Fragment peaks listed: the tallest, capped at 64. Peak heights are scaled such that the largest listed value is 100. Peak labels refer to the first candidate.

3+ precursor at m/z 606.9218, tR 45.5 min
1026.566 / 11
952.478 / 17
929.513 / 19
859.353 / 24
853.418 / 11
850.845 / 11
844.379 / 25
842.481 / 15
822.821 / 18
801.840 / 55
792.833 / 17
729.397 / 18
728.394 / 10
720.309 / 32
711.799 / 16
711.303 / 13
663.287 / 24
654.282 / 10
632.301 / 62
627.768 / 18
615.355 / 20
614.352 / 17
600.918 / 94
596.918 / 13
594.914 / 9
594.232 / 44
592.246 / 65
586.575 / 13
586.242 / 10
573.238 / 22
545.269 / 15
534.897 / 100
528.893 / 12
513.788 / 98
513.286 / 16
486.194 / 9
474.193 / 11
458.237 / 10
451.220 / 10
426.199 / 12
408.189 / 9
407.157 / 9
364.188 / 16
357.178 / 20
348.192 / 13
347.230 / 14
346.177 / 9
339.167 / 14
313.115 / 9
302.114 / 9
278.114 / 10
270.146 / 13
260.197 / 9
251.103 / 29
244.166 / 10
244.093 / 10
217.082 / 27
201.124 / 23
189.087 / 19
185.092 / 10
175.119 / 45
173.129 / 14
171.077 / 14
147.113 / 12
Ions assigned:
  175.119 y1
  458.237 y4
  545.269 y5
  632.301 y6
  627.768 y12++
  663.287 y13++
  720.309 y14++
  801.840 y15++
  534.897 y15+++
  859.353 y16++
  573.238 y16+++
  217.082 b2
  654.282 y13-H2O++
  711.303 y14-H2O++
  711.799 y14-NH3++
  792.833 y15-H2O++
  850.845 y16-NH3++
  189.087 a2
  600.918 precursor-H2O+++
Peptide candidates:
1) TDYNASVSVPDSSGPER with a calcium ion in place of two protons (+37.947 Da) (unlocalised), probability 0.90
Source protein: Heterogeneous nuclear ribonucleoprotein K (Hnrnpk, A0A8C2MJP9) | Location: 70-86 | Organism: Cricetulus griseus | Observed mass: 1817.744 Da

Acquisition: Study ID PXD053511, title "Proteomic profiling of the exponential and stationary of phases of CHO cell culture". In terms of species, the sample is from Cricetulus griseus. The sample: strain: CHO-K1GS (non-antibody producing); material: cell pellet; medium: CD FortiCHO with 4 mM L-glutamine; treatment: cycloheximide before harvest; dose: 100 µg/ml for 5 min; time: 96 h (exponential phase). The proteins were cleaved with trypsin. Measured on Orbitrap Eclipse (HCD).